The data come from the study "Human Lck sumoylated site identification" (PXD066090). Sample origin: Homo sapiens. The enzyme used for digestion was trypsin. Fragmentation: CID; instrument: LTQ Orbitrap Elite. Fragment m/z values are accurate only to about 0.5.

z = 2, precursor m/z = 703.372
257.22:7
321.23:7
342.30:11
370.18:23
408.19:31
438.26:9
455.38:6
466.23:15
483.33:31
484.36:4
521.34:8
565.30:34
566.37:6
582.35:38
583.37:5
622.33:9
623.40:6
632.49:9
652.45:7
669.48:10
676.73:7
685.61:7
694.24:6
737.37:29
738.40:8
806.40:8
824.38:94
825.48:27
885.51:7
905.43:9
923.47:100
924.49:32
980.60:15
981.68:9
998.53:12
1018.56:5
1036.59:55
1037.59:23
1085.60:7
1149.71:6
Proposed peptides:
1) AANILVSDTLSC[Propionamide]K: 75%
2) none of these: 25%
Observed mass: 1404.729 Da
Fragment ions: 321.23 = y(2), 408.19 = y(3), 521.34 = y(4), 622.33 = y(5), 737.37 = y(6), 824.38 = y(7), 923.47 = y(8), 1036.59 = y(9), 1149.71 = y(10), 632.49 = y(11)++, 257.22 = b(3), 370.18 = b(4), 483.33 = b(5), 582.35 = b(6), 669.48 = b(7), 885.51 = b(9), 998.53 = b(10), 1085.60 = b(11), 806.40 = y(7)-H2O, 905.43 = y(8)-H2O, 1018.56 = y(9)-H2O, 466.23 = b(5)-NH3, 565.30 = b(6)-NH3, 652.45 = b(7)-NH3, 980.60 = b(10)-H2O, 342.30 = a(4), 455.38 = a(5), 484.36 = b(5) M+1, 583.37 = b(6) M+1, 738.40 = y(6) M+1, 825.48 = y(7) M+1, 924.49 = y(8) M+1, 981.68 = b(10)-H2O M+1, 1037.59 = y(9) M+1